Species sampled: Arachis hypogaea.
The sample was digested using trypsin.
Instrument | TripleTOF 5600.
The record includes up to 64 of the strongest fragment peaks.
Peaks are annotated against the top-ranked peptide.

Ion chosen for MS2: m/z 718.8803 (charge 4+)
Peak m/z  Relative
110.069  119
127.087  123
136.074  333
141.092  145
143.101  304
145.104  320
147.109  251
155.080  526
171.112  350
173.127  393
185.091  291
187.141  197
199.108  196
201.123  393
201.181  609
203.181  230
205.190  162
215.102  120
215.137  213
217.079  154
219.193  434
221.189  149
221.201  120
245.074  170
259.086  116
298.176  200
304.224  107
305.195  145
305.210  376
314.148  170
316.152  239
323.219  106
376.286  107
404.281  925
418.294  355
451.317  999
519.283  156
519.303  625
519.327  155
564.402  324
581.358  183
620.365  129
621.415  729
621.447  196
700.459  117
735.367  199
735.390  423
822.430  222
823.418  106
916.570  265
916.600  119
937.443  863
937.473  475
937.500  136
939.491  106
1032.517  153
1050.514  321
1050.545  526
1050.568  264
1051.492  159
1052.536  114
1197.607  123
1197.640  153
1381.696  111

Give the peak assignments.
451.32 → y1
404.28 → b1
937.44 → b6
621.42 → y3
519.30 → b2
735.39 → b4
564.40 → y2
1050.51 → b7
916.57 → y6
316.15 → internal-SN(+0.98)L
822.43 → b5
1032.52 → b7-H2O
620.37 → b3
1197.61 → b8
1381.70 → b10-H2O
376.29 → a1

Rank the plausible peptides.
(+304.21)-VDTDSN(+0.98)LFTTITVDEPTPGLK(+304.21) [0.98]